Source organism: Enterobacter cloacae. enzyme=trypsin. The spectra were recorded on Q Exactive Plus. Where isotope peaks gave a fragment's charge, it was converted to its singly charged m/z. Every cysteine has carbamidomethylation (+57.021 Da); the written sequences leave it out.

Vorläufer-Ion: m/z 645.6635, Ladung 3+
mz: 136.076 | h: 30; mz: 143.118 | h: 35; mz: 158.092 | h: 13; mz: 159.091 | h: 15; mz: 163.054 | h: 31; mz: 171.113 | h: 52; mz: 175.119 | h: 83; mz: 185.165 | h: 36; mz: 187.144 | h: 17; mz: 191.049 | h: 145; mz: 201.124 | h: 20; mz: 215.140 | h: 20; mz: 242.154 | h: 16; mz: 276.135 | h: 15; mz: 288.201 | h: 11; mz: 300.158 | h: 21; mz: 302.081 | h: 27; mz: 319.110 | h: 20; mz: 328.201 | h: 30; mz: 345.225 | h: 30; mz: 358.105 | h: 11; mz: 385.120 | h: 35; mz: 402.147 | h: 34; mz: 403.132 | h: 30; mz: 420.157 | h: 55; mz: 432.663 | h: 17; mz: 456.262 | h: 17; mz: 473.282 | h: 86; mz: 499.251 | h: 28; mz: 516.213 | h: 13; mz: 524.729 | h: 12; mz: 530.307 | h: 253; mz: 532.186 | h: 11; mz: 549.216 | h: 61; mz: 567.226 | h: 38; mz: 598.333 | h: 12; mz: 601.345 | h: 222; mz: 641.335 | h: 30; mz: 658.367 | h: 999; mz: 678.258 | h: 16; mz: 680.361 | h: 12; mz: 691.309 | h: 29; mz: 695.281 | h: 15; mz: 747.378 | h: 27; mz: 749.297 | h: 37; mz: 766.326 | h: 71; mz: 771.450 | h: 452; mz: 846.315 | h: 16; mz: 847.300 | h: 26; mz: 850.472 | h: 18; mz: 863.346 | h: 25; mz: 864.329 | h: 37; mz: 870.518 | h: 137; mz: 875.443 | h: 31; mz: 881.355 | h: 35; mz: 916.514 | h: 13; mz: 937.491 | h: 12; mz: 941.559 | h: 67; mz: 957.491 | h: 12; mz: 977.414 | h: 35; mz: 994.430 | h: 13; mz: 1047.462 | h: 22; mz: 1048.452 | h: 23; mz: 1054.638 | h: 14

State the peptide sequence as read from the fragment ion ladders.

The precursor is at m/z 645.6635, its charge is 3+, and its neutral mass is 1933.969 Da.

y ladder from the C-terminus, baseline water + proton = 19.018:
y1 175.119: +156.101 = R
y2 288.201: +113.082 = L/I
y3 345.225: +57.024 = G
y ion 473.282: +128.057 = possibly Q, or A + G (order not shown)
y ion 530.307: +57.025 = G
y ion 601.345: +71.038 = A
y ion 658.367: +57.022 = G
y ion 771.450: +113.083 = L/I
y ion 870.518: +99.068 = V
y ion 941.559: +71.041 = A
y ion 1054.638: +113.079 = L/I
What is left from the last y ion to MH+: 880.34 = a gap of unknown composition

b series, N-terminal residue first, counted from a proton (1.007):
b1 191.049: +190.042 = M(+15.99) with the terminal +43.01
b2 319.110: +128.061 = Q
b3 420.157: +101.047 = T
b4 567.226: +147.069 = F
b5 695.281: +128.055 = Q
b6 766.326: +71.045 = A
b7 881.355: +115.029 = D
b8 994.430: +113.075 = L/I

The steps fix [Carbamyl]-M[Oxidation]QTFQADLAVLGAG<128.057>GLR, where a mass stands for residues that they leave open. I and L are not distinguished.

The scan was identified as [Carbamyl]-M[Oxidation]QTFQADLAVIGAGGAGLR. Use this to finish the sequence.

The gap of 128.057 is GA, calculated 128.059.
Peptide mass: 1933.968 Da (calculated).

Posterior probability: 0.85
Peaks accounted for: 143.12 (int. AV-CO), 158.09 (y1-NH3+), 163.05 (a1+), 171.11 (int. AV), 175.12 (y1+), 191.05 (b1+), 242.15 (int. IGA), 276.14 (int. FQ), 288.20 (y2+), 300.16 (int. ADL), 302.08 (b2-NH3+), 319.11 (b2+), 328.20 (y3-NH3+), 345.23 (y3+), 402.15 (b3-H2O+), 403.13 (b3-NH3+), 420.16 (b3+), 456.26 (y5-NH3+), 473.28 (y5+), 530.31 (y6+), 549.22 (b4-H2O+), 567.23 (b4+), 601.35 (y7+), 641.34 (y8-NH3+), 658.37 (y8+), 678.26 (b5-NH3+), 695.28 (b5+), 749.30 (b6-NH3+), 766.33 (b6+), 771.45 (y9+), 863.35 (b7-H2O+), 864.33 (b7-NH3+), 870.52 (y10+), 881.36 (b7+), 941.56 (y11+), 977.41 (b8-NH3+), 994.43 (b8+), 1047.46 (b9-H2O+), 1048.45 (b9-NH3+), 1054.64 (y12+)